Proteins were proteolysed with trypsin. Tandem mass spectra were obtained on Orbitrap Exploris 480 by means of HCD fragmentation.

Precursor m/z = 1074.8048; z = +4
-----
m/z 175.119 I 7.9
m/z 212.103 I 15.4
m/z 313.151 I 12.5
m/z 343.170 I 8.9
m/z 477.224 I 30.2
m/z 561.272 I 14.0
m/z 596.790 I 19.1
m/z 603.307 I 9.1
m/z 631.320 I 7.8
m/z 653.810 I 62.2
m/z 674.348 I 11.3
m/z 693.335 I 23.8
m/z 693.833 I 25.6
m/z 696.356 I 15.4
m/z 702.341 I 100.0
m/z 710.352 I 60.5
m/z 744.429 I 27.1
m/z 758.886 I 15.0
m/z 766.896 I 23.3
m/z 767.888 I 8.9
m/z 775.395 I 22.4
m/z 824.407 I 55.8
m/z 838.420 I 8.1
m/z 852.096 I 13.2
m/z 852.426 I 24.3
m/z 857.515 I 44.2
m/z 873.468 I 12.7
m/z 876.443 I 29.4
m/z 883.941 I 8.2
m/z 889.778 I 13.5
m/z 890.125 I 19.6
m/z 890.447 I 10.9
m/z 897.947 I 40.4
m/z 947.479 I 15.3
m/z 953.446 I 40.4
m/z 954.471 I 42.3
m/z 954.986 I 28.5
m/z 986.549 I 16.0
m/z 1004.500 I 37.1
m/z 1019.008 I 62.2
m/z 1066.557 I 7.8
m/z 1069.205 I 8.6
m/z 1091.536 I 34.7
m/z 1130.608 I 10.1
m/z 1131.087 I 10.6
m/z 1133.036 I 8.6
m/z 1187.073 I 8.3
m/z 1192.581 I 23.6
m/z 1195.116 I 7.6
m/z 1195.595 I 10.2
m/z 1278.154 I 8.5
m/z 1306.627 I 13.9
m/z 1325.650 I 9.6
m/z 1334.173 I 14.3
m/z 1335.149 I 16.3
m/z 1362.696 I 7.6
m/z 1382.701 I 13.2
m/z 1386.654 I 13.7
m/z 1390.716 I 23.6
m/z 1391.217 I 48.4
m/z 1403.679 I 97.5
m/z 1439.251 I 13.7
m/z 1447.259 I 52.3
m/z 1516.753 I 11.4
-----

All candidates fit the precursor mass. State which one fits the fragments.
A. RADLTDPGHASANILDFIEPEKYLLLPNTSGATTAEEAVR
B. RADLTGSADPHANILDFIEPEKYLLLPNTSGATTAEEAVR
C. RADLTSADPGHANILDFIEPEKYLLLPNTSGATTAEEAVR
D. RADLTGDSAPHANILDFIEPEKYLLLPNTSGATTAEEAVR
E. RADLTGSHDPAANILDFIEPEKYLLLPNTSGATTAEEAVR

Option E. The b and y ions that match come to 34 for A, 34 for B, 34 for C, 34 for D and 36 for E.

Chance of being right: 99%
Assigned peaks:
m/z 175.119: y1
m/z 212.103: int. PN
m/z 313.151: int. PNT
m/z 343.170: b3
m/z 477.224: b9++
m/z 561.272: b11++
m/z 596.790: b12++
m/z 603.307: y5
m/z 653.810: b13++
m/z 674.348: y6
m/z 693.335: y14-H2O++
m/z 693.833: y14-NH3++
m/z 702.341: y14++
m/z 710.352: b14++
m/z 744.429: int. PEKYLL
m/z 758.886: y15++
m/z 766.896: b15++
m/z 775.395: y7
m/z 824.407: b16++
m/z 838.420: b8
m/z 852.096: b23+++
m/z 852.426: b23+++ iso1
m/z 876.443: y8
m/z 889.778: b24+++
m/z 897.947: b17++
m/z 947.479: y9
m/z 953.446: b9
m/z 954.471: b18++
m/z 1004.500: y10
m/z 1019.008: b19++
m/z 1091.536: y11
m/z 1130.608: y21++
m/z 1192.581: b12
m/z 1195.116: y22++
m/z 1306.627: b13
m/z 1325.650: b24-NH3++
m/z 1334.173: b24++
m/z 1382.701: y25++
m/z 1386.654: y14-NH3
m/z 1390.716: b25++
m/z 1391.217: b25++ iso1
m/z 1403.679: y14
m/z 1439.251: y26++
m/z 1447.259: b26++
m/z 1516.753: y15